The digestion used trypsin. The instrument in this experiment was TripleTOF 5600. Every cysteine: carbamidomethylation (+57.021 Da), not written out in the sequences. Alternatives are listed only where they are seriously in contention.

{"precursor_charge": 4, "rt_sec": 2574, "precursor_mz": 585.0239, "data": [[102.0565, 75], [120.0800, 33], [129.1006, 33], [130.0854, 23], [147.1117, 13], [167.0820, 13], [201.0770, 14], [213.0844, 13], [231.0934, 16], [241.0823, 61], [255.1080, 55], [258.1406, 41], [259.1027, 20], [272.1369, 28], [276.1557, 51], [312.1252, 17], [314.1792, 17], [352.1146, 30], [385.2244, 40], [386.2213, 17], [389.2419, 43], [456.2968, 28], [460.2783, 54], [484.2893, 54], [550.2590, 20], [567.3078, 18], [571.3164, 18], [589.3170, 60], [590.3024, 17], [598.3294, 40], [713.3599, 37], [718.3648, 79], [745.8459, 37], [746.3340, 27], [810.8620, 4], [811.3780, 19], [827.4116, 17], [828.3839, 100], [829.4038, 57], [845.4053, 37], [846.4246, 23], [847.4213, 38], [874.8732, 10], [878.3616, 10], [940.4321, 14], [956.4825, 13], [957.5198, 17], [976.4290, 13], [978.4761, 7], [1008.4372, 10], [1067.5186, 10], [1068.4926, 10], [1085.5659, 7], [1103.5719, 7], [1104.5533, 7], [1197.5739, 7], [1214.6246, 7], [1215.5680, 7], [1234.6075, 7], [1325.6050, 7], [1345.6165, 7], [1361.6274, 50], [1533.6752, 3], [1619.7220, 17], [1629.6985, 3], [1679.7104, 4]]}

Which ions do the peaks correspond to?
147.1117 is y1+ +K, 276.1557 is y2+ +E, 389.2419 is y3+ +L, 460.2783 is y4+ +A, 589.3170 is y5+ +E, 718.3648 is y6+ +E, 976.4290 is y8+ +EE, 272.1369 is b2+ +DR, 385.2244 is b3+ +L, 484.2893 is b4+ +V, 598.3294 is b5+ +N, 713.3599 is b6+ +D, 828.3839 is b7+ +D, 956.4825 is b8+ +K, 1361.6274 is b11+ +FEE, 745.8459 is b12++ +E, 1619.7220 is b13+ +E, 874.8732 is b14++ +E, 130.0854 is y1-NH3+, 258.1406 is y2-H2O+, 571.3164 is y5-H2O+, 829.4038 is y7-H2O+, 746.3340 is y12-H2O++, 255.1080 is b2-NH3+, 1215.5680 is b10-NH3+, 456.2968 is a4+, 102.0565 is imm. E, 120.0800 is imm. F

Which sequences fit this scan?
DRLVNDDKFEEEEEEALEK
ID confidence: very strong, 99%